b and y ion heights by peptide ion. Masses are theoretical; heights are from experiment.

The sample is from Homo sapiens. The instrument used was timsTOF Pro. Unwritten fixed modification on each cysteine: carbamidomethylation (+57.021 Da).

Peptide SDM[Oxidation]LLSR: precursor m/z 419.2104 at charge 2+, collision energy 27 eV
[262.151,57] y2
[350.102,61] b3
[375.235,93] y3
[463.186,61] b4
[488.319,100] y4
[635.354,65] y5

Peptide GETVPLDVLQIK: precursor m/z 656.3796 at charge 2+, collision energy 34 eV
[288.119,42] b3
[387.187,55] b4
[388.255,53] y3
[501.340,49] y4
[600.408,82] y5
[712.351,30] b7
[715.435,33] y6
[828.519,36] y7
[925.572,100] y8
[1024.640,11] y9
[1125.688,14] y10

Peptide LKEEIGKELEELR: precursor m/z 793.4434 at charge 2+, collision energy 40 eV
[242.186,100] b2
[288.203,61] y2
[371.229,41] b3
[417.246,64] y3
[500.271,59] b4
[546.288,33] y4
[613.356,32] b5
[659.372,52] y5
[670.377,61] b6
[788.415,22] y6
[916.510,15] y7
[927.515,19] b8
[973.531,35] y8
[1040.599,25] b9
[1086.615,51] y9
[1169.641,5] b10
[1215.658,19] y10
[1298.684,10] b11
[1344.701,56] y11

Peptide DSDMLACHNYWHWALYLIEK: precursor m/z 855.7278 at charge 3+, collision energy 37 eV
[318.093,73] b3
[389.239,64] y3
[449.134,58] b4
[502.324,91] y4
[562.218,62] b5
[586.827,100] y9++
[633.255,42] b6
[665.387,47] y5
[679.866,97] y10++
[765.798,60] b12++
[778.471,39] y6
[793.286,36] b7
[818.420,70] y12++
[849.508,45] y7
[886.949,38] y13++
[966.964,56] y14++
[1002.483,95] y15++
[1032.430,61] b16++
[1035.587,41] y8
[1044.387,33] b9
[1059.025,66] y16++
[1358.726,58] y10
[1393.530,52] b11

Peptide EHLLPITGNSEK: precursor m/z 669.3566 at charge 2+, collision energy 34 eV
[276.155,49] y2
[380.193,38] b3
[534.252,80] y5
[635.299,36] y6
[703.414,51] b6
[845.436,29] y8
[958.520,100] y9
[1071.604,34] y10